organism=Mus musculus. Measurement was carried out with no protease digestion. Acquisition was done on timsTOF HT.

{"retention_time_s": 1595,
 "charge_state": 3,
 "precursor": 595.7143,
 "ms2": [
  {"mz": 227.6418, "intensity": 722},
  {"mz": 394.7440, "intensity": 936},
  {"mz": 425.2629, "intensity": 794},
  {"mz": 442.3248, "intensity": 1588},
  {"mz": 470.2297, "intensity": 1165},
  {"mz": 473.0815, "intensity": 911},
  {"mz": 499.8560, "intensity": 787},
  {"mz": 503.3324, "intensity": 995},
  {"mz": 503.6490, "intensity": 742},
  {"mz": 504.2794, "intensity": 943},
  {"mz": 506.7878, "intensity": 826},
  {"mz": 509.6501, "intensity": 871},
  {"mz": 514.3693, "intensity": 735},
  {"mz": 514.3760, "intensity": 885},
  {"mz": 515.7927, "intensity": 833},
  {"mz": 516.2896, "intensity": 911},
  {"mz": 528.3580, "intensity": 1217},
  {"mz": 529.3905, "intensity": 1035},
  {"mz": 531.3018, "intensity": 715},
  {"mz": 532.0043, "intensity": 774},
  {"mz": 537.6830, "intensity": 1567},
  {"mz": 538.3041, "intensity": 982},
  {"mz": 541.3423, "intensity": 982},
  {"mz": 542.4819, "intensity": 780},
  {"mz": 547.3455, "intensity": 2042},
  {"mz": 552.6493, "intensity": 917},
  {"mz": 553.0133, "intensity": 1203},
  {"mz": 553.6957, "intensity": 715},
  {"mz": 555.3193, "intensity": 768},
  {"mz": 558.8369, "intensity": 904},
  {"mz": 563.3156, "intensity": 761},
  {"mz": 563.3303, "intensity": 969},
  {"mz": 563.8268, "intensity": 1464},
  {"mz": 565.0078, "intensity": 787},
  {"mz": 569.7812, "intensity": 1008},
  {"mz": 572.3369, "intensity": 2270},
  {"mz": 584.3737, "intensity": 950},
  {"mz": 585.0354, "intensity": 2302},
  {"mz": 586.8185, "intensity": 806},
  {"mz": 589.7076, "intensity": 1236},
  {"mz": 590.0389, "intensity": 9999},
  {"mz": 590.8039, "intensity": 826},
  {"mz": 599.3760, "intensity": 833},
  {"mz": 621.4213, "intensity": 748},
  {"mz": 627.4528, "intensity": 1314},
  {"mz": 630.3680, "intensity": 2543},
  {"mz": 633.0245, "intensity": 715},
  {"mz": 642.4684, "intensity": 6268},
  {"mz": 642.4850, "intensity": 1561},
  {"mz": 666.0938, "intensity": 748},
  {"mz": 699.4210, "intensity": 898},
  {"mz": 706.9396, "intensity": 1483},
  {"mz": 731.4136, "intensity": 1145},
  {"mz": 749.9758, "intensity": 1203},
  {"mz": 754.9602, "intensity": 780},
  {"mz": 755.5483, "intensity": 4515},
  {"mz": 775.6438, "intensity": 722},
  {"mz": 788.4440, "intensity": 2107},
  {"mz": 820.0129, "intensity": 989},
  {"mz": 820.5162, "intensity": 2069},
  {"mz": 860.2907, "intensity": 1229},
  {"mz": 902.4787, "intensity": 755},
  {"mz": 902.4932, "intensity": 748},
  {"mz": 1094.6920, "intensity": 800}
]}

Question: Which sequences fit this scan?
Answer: QVRFVTGNKILRILK
Confidence: 0.99
Not ruled out: nothing close

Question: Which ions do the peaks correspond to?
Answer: y4+ = 529.3905 | y5+ = 642.4684 | y6+ = 755.5483 | y7++ = 442.3248 | b4+ = 531.3018 | b5+ = 630.3680 | b6+ = 731.4136 | b7+ = 788.4440 | b8+ = 902.4787 | b9++ = 515.7927 | b10++ = 572.3369 | b12++ = 706.9396 | b14++ = 820.0129 | y14-NH3++ = 820.5162 | b9-H2O++ = 506.7878 | b10-H2O++ = 563.3303 | b10-NH3++ = 563.8268 | b13-NH3++ = 754.9602 | p-H2O+++ = 589.7076 | p-NH3+++ = 590.0389 | b9++ M+1 = 516.2896

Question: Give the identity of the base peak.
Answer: The peak at m/z 590.0389 is the ion p-NH3+++, which here means the whole peptide after loss of ammonia.

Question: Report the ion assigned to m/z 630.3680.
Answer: You are looking at b5+ at m/z 630.3680, which corresponds to the first 5 residues (QVRFV), charge 1+.